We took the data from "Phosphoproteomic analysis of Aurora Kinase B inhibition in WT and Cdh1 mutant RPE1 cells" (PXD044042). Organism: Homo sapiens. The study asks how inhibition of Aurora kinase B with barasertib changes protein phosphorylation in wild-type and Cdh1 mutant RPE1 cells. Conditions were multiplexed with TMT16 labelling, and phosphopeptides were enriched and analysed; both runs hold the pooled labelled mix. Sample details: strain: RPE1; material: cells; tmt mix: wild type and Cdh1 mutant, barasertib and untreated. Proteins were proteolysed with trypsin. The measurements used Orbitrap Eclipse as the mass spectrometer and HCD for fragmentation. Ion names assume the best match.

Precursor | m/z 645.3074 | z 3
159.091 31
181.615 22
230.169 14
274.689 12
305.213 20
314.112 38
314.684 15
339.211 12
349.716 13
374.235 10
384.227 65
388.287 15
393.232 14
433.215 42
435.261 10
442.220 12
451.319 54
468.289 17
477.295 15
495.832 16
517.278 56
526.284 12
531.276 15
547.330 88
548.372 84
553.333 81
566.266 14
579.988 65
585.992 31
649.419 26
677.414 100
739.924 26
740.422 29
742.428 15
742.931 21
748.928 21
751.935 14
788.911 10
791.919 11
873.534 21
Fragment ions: nothing assigned
Sequence: none found
Observed mass: 1932.900 Da